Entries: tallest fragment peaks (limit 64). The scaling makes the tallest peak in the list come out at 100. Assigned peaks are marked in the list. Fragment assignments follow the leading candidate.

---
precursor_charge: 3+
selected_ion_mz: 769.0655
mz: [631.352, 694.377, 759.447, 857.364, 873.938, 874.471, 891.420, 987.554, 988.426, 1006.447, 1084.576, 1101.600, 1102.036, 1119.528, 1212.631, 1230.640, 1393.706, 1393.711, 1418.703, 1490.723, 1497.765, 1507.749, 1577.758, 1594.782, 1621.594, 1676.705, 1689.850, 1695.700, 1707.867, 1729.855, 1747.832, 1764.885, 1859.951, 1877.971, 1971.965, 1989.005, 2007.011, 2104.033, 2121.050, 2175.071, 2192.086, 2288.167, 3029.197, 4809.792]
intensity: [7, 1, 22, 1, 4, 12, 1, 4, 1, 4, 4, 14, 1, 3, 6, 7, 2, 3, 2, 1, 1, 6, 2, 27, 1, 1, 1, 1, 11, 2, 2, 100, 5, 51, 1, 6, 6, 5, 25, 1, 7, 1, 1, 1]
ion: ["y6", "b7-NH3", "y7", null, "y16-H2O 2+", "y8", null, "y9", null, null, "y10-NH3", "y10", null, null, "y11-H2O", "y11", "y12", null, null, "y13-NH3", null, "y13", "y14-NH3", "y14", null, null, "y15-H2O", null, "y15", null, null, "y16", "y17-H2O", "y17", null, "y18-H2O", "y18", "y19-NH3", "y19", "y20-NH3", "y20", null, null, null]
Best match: IANEIGLSNYENIDKGNLTAR [near certain]
Formula: C98H161N29O35
Theoretical neutral mass: 2304.1710 Da
Measured neutral mass: 2304.175 Da
Cleavage: one end was not made by the enzyme
Order taken from the database: G16-R21

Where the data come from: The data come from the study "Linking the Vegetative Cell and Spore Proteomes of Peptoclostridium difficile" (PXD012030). Sampled organism(s): Clostridioides difficile 630. The study compares the proteomes of Peptoclostridium difficile vegetative cells and spores. 15N-labelled vegetative cells are mixed with unlabelled spores for relative quantification of proteins shared or specific to each cell form. The sample: strain: 630; method: 15N metabolic labelling; ZIC-HILIC fractionation; nanoLC FT-ICR MS/MS. Enzymatic digestion was performed using trypsin.